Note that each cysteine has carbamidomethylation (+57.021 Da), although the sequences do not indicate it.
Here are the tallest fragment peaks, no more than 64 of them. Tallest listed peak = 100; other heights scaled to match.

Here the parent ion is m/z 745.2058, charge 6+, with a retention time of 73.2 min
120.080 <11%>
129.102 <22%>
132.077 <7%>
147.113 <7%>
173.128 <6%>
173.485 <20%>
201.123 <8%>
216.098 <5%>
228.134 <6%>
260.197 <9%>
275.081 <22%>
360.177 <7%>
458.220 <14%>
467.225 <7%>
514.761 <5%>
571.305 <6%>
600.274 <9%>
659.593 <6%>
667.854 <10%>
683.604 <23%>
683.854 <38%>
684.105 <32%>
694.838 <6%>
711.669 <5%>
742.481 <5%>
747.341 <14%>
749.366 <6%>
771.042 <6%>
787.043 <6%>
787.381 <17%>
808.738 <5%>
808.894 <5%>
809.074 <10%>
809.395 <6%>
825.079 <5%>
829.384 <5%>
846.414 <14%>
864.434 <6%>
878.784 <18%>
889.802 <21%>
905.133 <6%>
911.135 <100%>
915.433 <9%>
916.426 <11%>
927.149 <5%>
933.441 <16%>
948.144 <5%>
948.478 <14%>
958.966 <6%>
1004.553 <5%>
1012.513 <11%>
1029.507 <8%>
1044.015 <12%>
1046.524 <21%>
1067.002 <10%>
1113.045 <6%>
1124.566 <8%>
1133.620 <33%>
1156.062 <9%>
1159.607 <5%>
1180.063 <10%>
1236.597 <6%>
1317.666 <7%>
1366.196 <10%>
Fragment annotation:
- 120.08: Imm-F
- 129.10: y1-H2O
- 147.11: y1
- 173.13: internal SL-CO
- 201.12: internal SL
- 216.10: internal SQ
- 228.13: internal IN
- 260.20: y2
- 275.08: internal NC
- 458.22: b8-H2O++
- 467.23: b8++
- 514.76: b9-H2O++
- 571.31: y10++
- 600.27: b5
- 694.84: y12++
- 742.48: y7
- 747.34: b6
- 771.04: y21+++
- 808.74: y22+++
- 808.89: y14++
- 809.07: y22+++ 13C
- 809.40: y14++ 13C
- 829.38: b7-NH3
- 846.41: b7
- 878.78: y24+++
- 911.14: y25+++
- 915.43: b8-H2O
- 933.44: b8
- 958.97: y17++
- 1004.55: y9
- 1029.51: b9-NH3
- 1044.02: y19++
- 1046.52: b9
- 1113.05: b20-H2O++
- 1124.57: y10-NH3
- 1156.06: y21++
- 1159.61: b10
- 1317.67: y24++
- 1366.20: y25++
Proposed sequence: NNKNEFVSLINCSSQPPLISHGIGKDVESCHDM[+15.9949]AALNILK (confidence 0.90)
Modified residues: oxidation on M33
Formula: C190H309N55O63S3
Calculated mass: 4465.1828 Da
Precursor error: +1.9 ppm
Bond coverage: 19 of 39
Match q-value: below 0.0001
From protein: Double-stranded RNA-binding protein Staufen homolog 1 (STAU1, O95793)
Taxon: Homo sapiens
Observed mass: 4465.191 Da
Residues whose order the peaks leave open: N1-E5, N11-Q15, P17-L18, S20-H21, G22-I23, G24-D26, V27-E28, S29-C30, D32-M33, A34-I38

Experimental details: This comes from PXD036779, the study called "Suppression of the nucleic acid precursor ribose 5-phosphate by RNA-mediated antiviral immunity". The biological source of the sample is Homo sapiens. Sample conditions: strain: HEK293 (PKR suppressed); material: cells; time: 48 h after transfection; extract: GFP-Trap pull-down, tryptic digest. Proteolysis was carried out with trypsin. Instrument | Orbitrap Fusion.